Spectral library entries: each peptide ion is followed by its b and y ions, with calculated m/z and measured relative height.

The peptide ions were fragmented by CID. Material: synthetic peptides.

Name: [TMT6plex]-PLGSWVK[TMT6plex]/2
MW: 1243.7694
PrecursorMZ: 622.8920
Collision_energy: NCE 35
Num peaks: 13
327.223 1 b1+
376.276 100 y1+
440.307 54 b2+
459.784 2 y6++
475.344 56 y2+
497.328 42 b3+
584.361 57 b4+
661.423 50 y3+
748.456 46 y4+
770.440 47 b5+
805.477 96 y5+
869.508 67 b6+
918.561 21 y6+

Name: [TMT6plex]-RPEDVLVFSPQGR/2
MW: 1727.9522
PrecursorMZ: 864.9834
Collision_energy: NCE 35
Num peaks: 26
386.271 22 b1+
457.252 5 y4+
470.277 2 b6++
483.324 2 b2+
519.811 3 b7++
544.284 7 y5+
593.345 2 b8++
612.367 15 b3+
636.861 3 b9++
685.388 3 b10++
691.352 8 y6+
727.394 85 b4+
749.417 5 b11++
777.927 11 b12++
790.421 4 y7+
826.462 12 b5+
903.505 7 y8+
939.546 8 b6+
1002.573 100 y9+
1038.615 11 b7+
1117.600 20 y10+
1185.683 9 b8+
1272.715 9 b9+
1343.695 51 y12+
1497.826 1 b11+
1554.848 6 b12+

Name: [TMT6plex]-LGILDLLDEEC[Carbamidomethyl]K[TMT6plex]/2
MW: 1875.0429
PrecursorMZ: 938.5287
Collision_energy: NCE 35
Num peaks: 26
343.254 8 b1+
376.276 22 y1+
400.276 17 b2+
511.755 2 y6++
513.360 18 b3+
536.306 20 y2+
625.810 3 y8++
626.444 17 b4+
665.349 14 y3+
738.894 3 y10++
741.471 100 b5+
767.405 2 y11++
794.392 69 y4+
854.555 23 b6+
909.419 38 y5+
967.639 16 b7+
1022.503 30 y6+
1082.666 63 b8+
1135.587 83 y7+
1211.708 14 b9+
1250.614 32 y8+
1340.751 16 b10+
1363.698 40 y9+
1476.782 6 y10+
1500.782 13 b11+
1533.803 28 y11+

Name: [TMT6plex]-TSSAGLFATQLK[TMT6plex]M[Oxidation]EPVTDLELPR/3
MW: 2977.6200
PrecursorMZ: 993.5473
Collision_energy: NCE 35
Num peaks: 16
385.256 22 y3+
627.382 78 y5+
746.425 22 b6+
832.493 22 b12++
893.493 22 b7+
942.525 11 y8+
957.532 56 y14++
964.530 22 b8+
970.532 33 b14++
1039.578 44 y9+
1068.592 11 b16++
1168.621 11 y10+
1176.630 100 b18++
1297.693 44 b20++
1324.712 11 y22++
1354.235 33 b21++

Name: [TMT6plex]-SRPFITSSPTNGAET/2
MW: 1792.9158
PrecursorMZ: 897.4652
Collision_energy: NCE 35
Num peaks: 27
473.303 4 b2+
509.798 2 b7++
553.314 5 b8++
570.356 4 b3+
592.257 2 y6+
601.840 2 b9++
652.364 5 b10++
689.310 12 y7+
709.385 32 b11++
717.424 4 b4+
737.896 48 b12++
739.368 4 y14++
773.415 50 b13++
776.342 3 y8+
830.509 11 b5+
837.936 100 b14++
863.374 2 y9+
931.556 4 b6+
964.422 8 y10+
1018.588 5 b7+
1077.506 7 y11+
1105.620 22 b8+
1303.721 5 b10+
1321.627 3 y13+
1417.764 3 b11+
1474.785 1 b12+
1545.822 2 b13+

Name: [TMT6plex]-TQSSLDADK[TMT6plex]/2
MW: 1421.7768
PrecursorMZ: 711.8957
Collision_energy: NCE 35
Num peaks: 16
331.218 9 b1+
376.276 100 y1+
459.276 12 b2+
491.303 6 y2+
546.308 13 b3+
562.340 78 y3+
633.341 19 b4+
677.367 22 y4+
746.425 9 b5+
790.451 9 y5+
861.452 89 b6+
877.483 13 y6+
932.489 8 b7+
964.515 15 y7+
1047.516 75 b8+
1092.573 6 y8+

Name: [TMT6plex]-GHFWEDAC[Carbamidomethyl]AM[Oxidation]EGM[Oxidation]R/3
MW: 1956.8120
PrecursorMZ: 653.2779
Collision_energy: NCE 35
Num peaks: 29
286.163 2 b3++
287.192 2 b1+
322.154 3 y2+
328.131 2 y5++
363.649 2 y6++
379.176 59 y3+
424.251 26 b2+
443.724 52 b5++
479.183 7 y8++
501.238 100 b6++
508.218 22 y4+
536.756 69 b7++
571.319 71 b3+
601.218 3 y10++
616.771 55 b8++
694.257 9 y11++
725.808 14 b10++
726.291 66 y6+
757.398 14 b4+
767.792 7 y12++
790.329 26 b11++
818.840 10 b12++
886.441 60 b5+
892.357 14 b13++
957.359 24 y8+
1001.468 9 b6+
1072.386 36 y9+
1201.428 10 y10+
1232.536 3 b8+

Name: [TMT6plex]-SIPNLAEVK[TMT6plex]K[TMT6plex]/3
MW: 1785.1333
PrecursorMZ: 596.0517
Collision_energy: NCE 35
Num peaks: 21
317.202 18 b1+
367.270 4 y2++
376.276 10 y1+
416.805 17 y3++
430.286 23 b2+
481.326 7 y4++
516.845 9 y5++
573.387 5 y6++
630.408 3 y7++
641.382 10 b4+
678.934 100 y8++
705.940 14 b9++
733.534 9 y2+
735.476 13 y9++
754.466 5 b5+
825.503 5 b6+
832.602 5 y3+
954.546 8 b7+
961.645 5 y4+
1032.682 4 y5+
1053.614 2 b8+

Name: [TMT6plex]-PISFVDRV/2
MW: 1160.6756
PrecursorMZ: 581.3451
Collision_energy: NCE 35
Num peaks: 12
274.187 67 y2+
389.214 3 y3+
440.307 12 b2+
488.283 3 y4+
522.806 70 b7++
527.339 10 b3+
635.351 5 y5+
674.407 18 b4+
722.383 13 y6+
773.476 26 b5+
835.467 6 y7+
888.503 100 b6+

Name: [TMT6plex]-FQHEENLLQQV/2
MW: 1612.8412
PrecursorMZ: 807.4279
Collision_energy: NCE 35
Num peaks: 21
246.145 1 y2+
374.203 3 y3+
377.239 1 b1+
487.287 2 y4+
505.297 1 b2+
507.746 8 b6++
564.288 23 b7++
600.372 1 y5+
620.830 20 b8++
642.356 24 b3+
684.859 53 b9++
714.414 1 y6+
748.888 100 b10++
771.399 6 b4+
900.441 4 b5+
972.500 2 y8+
1014.484 4 b6+
1109.559 1 y9+
1127.568 11 b7+
1240.652 22 b8+
1368.711 10 b9+

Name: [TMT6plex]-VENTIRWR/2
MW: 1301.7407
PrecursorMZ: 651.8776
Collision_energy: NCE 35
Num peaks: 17
329.239 18 b1+
361.198 27 y2+
423.241 9 y6++
458.281 67 b2+
471.782 37 b6++
487.762 6 y7++
517.299 10 y3+
564.822 26 b7++
572.324 20 b3+
630.383 100 y4+
673.372 8 b4+
731.431 11 y5+
786.456 12 b5+
845.474 44 y6+
942.557 23 b6+
974.517 14 y7+
1128.636 25 b7+

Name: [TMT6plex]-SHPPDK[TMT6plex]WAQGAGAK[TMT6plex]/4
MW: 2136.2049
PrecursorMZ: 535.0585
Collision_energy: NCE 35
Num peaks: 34
317.202 2 b1+
374.222 3 b6+++
376.276 12 y1+
380.729 1 y6++
382.200 7 b5++
436.248 16 b7+++
447.313 9 y2+
454.261 40 b2+
458.947 2 y9+++
459.927 28 b8+++
497.289 2 y10+++
502.614 43 b9+++
504.334 36 y3+
509.288 2 y8++
521.621 31 b10+++
545.300 29 b11+++
560.829 2 b6++
561.991 100 y12+++
564.307 11 b12+++
575.371 8 y4+
587.986 10 b13+++
632.393 21 y5+
653.869 3 b7++
687.917 8 y9++
689.388 9 b8++
745.430 1 y10++
753.417 11 b9++
760.451 5 y6+
763.394 2 b5+
781.928 5 b10++
793.956 5 y11++
817.446 3 b11++
831.489 2 y7+
842.483 1 y12++

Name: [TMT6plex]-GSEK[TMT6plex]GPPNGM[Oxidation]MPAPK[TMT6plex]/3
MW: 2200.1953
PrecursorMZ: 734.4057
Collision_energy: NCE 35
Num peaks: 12
376.276 11 y1+
473.328 67 y2+
613.351 22 b8++
641.418 100 y4+
642.836 44 y10++
715.379 56 b10++
772.459 22 y5+
780.899 56 b11++
849.975 11 y12++
864.944 22 b13++
913.471 11 b14++
917.546 11 b5+